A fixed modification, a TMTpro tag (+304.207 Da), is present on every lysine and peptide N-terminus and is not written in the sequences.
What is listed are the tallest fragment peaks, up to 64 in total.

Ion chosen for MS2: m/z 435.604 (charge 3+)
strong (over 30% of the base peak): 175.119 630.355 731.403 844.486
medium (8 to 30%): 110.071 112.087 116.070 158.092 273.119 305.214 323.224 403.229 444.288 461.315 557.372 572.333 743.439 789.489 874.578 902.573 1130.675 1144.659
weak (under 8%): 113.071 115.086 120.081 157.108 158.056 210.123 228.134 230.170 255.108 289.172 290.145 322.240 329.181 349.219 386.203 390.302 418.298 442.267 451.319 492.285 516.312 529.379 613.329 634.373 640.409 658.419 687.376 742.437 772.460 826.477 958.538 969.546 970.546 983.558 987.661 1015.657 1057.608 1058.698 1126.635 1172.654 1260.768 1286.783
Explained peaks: 175.119 [y1 +R]; 290.145 [y2 +D]; 403.229 [y3 +L]; 516.312 [y4 +L]; 630.355 [y6 +GG]; 731.403 [y7 +T]; 844.486 [y8 +L]; 461.315 [b1 +R]; 789.489 [b5]; 902.573 [b6 +L]; 1015.657 [b7 +L]; 1130.675 [b8 +D]; 157.108 [y1-H2O]; 158.092 [y1-NH3]; 273.119 [y2-NH3]; 386.203 [y3-NH3]; 613.329 [y6-NH3]; 826.477 [y8-H2O]; 557.372 [b2-NH3]; 658.419 [b3-NH3]; 772.460 [b5-NH3]; 874.578 [a6]; 987.661 [a7]; 228.134 [int(GGL)]; 329.181 [int(LTGG)]; 112.087 [imm R-NH3]; 305.214 [tag ion]
Top candidate: RLTGGLLDR
Estimated probability: 0.99
Formula: C50[13C]7H102N16[15N]2O16
Explained intensity: 64%
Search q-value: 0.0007
From protein: Ankyrin-3 (Ank3, G5E8K5)
Organism: Mus musculus
Observed mass: 1303.790 Da
Order not shown by the fragments: none

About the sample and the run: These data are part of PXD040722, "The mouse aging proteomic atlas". Organism of origin: Mus musculus. The proteins had been digested by trypsin. Instrument used: Orbitrap Fusion Lumos.